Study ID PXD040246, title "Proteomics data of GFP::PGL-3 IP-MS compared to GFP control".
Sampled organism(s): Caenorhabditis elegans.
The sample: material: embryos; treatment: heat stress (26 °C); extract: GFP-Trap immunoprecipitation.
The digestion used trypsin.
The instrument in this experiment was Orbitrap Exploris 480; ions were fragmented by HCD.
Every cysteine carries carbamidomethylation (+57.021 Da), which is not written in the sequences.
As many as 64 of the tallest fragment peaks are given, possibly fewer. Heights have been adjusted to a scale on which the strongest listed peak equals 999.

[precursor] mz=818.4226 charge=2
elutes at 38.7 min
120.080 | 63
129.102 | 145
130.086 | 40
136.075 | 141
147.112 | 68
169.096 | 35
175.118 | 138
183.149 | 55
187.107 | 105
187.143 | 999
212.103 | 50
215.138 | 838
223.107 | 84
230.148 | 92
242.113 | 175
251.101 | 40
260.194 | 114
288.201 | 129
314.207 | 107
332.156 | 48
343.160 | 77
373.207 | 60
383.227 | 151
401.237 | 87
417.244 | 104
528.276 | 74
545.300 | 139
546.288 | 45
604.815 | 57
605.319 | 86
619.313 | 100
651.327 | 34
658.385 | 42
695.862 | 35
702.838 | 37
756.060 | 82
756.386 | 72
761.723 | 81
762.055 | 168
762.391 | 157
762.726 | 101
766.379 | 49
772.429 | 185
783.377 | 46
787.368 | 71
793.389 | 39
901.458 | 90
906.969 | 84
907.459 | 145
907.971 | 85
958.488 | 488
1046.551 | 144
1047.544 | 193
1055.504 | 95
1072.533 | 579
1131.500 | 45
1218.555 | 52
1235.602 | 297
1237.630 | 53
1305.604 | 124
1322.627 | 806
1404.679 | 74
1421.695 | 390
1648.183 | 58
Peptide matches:
1) TIVSYNGENLQELR	99%
Mods: none
Formula: C70H114N20O25
Mass error: +2.6 ppm
Bond coverage: 11 of 13
Source protein: Probable UDP-N-acetylglucosamine pyrophosphorylase (C36A4.4, Q18493)
Taxon: Caenorhabditis elegans
Precursor neutral mass: 1634.831 Da
Order taken from the database: T1-I2, G7-E8
Peak assignments:
  136.075 Y immonium
  169.096 int VS-H2O
  175.118 y1
  187.107 int VS
  187.143 a2
  215.138 b2
  223.107 int SY-CO
  251.101 int SY
  288.201 y2
  314.207 b3
  383.227 b4-H2O
  401.237 b4
  417.244 y3
  528.276 y4-NH3
  545.300 y4
  546.288 b5-H2O
  658.385 y5
  702.838 y12-NH3^2
  772.429 y6
  958.488 y8
  1055.504 y9-NH3
  1072.533 y9
  1235.602 y10
  1305.604 y11-NH3
  1322.627 y11
  1404.679 y12-NH3
  1421.695 y12